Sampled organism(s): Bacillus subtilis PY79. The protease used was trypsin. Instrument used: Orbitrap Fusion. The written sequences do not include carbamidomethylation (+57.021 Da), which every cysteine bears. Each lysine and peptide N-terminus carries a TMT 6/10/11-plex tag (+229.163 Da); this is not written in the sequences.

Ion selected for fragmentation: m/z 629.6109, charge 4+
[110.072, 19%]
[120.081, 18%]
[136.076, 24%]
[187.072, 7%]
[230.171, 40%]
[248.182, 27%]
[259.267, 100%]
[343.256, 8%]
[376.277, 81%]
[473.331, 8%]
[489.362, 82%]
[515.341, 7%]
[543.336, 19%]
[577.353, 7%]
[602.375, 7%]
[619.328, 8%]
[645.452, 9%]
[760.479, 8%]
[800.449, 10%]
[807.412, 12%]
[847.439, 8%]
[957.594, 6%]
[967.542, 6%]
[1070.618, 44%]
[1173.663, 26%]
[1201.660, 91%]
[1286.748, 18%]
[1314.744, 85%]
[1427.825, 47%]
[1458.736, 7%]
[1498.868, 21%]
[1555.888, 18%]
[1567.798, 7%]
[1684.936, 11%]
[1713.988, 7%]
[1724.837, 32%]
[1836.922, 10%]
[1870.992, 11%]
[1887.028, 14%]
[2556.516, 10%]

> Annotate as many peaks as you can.
y1+ +K (376.277) | y2+ +L (489.362) | y4+ +GV (645.452) | y5+ +D (760.479) | b1+ +L (343.256) | b8+ (1070.618) | b9+ +M (1201.660) | b10+ +I (1314.744) | b11+ +L (1427.825) | b12+ +A (1498.868) | b13+ +G (1555.888) | b14+ +E (1684.936) | b16+ +AD (1870.992) | a9+ (1173.663) | a10+ (1286.748) | internal GE (187.072) | whole tag (230.171)

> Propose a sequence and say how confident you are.
LRGELSQGMILAGEADGVLK
Reliability: very high

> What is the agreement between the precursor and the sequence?
We calculate m/z 629.6134, so the error is -4.0 ppm.

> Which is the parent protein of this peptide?
Methionine--tRNA ligase (metG, P37465), residues 630 to 649.

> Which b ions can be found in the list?
b1, b8, b9, b10, b11, b12, b13, b14 and b16.